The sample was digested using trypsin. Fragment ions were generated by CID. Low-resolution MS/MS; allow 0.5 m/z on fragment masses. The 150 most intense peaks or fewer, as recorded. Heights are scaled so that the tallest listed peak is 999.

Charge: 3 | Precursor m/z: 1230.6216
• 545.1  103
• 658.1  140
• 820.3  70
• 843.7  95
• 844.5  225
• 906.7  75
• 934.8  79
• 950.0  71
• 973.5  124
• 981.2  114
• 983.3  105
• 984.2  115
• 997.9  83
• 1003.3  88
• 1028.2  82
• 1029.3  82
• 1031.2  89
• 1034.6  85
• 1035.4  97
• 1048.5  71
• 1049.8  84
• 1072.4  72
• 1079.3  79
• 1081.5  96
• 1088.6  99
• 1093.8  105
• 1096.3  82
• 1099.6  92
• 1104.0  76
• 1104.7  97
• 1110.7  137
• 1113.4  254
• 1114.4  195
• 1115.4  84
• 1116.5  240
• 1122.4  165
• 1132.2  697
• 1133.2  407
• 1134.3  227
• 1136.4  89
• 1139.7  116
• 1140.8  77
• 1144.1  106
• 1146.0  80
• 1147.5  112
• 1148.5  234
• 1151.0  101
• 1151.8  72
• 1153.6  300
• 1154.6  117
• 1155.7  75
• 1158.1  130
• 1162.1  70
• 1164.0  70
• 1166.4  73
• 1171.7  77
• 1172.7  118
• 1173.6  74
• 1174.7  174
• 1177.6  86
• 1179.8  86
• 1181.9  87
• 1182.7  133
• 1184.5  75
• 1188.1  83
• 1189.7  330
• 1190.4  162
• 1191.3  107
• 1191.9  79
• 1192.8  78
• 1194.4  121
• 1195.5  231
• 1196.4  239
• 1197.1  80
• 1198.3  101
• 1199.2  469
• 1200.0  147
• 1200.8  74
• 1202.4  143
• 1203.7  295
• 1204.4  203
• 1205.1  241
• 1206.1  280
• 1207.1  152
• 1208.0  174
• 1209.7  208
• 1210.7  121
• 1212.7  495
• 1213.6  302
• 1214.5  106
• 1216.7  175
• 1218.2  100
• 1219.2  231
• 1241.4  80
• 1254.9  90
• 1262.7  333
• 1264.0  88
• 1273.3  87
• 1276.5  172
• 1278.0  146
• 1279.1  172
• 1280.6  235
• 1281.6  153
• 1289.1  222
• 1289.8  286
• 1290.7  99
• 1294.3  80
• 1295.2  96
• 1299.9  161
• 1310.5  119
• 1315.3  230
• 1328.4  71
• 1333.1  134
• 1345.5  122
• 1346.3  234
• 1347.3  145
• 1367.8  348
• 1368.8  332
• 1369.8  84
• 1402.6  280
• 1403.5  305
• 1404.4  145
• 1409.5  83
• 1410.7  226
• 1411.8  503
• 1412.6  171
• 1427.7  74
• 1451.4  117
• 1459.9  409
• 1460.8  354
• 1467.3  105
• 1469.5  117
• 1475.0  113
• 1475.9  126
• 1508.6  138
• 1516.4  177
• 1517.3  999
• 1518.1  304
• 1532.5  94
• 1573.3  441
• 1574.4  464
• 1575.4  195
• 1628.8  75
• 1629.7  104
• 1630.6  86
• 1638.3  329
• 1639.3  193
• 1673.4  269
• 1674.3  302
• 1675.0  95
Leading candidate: [Carbamidomethyl]-SSIAELNNNIQSVSDTSSVTFQYLTLLKDMWK (confidence 30%)
Peak annotations: 545.1 b5, 820.3 y6, 1031.2 y17++, 1034.6 y8, 1088.6 y18++, 1113.4 b10, 1114.4 b10 M+1, 1132.2 y19++, 1147.5 y9, 1153.6 y30+++, 1181.9 y20++ or b22-H2O++, 1289.1 y22++, 1427.7 b13, 1459.9 y25++, 1573.3 y27++, 1628.8 y28-H2O++, 1629.7 b15, 1630.6 b15 M+1, 1673.4 y29++